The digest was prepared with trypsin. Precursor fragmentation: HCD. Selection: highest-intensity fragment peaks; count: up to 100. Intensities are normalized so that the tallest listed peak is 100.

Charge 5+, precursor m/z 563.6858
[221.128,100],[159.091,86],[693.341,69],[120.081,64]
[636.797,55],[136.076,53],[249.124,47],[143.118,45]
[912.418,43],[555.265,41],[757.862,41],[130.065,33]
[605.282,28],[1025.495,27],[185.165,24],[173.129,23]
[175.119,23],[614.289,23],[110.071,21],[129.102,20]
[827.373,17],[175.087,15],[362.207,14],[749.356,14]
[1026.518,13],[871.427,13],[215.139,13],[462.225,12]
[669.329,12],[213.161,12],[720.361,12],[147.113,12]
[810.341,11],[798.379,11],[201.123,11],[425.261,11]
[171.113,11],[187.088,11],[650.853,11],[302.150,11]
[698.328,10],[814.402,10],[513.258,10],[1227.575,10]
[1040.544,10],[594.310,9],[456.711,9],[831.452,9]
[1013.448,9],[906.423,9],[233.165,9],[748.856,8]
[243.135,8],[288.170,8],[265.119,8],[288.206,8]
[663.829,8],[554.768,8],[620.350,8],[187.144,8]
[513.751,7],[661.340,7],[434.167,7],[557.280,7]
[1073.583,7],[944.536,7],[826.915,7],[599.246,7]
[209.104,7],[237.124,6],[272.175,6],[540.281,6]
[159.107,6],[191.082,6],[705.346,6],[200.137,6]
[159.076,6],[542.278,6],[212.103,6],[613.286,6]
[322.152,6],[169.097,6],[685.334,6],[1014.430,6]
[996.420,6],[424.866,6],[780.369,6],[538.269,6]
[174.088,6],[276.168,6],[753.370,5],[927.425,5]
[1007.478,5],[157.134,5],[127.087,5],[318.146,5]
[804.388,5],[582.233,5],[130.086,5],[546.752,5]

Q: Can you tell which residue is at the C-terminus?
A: Arginine (R)

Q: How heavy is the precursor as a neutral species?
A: Result 2813.393 Da; calc: (m/z − 1.00728) × 5.

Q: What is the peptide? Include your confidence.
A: GIIQHAPNLENIELYWNSYNNRR
Confidence in the match: 99%
Also possible: none in contention

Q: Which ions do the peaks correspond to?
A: 159.091 = immonium W, 693.341 = y(10)²⁺, 636.797 = y(9)²⁺, 136.076 = immonium Y, 143.118 = a(2), 555.265 = y(8)²⁺, 757.862 = y(11)²⁺, 175.119 = y(1), 110.071 = immonium H, 749.356 = y(11)-NH3²⁺, 871.427 = y(13)²⁺, 462.225 = y(7)²⁺, 171.113 = b(2), 650.853 = b(12)²⁺, 814.402 = y(12)²⁺, 594.310 = b(11)²⁺, 831.452 = b(8), 906.423 = y(7)-NH3, 748.856 = y(11)-H2O²⁺, 620.350 = b(6), 1073.583 = b(10), 944.536 = b(9), 705.346 = y(5)-NH3, 542.278 = y(4)-NH3, 424.866 = y(9)³⁺, 927.425 = y(14)-NH3²⁺, 546.752 = y(8)-NH3²⁺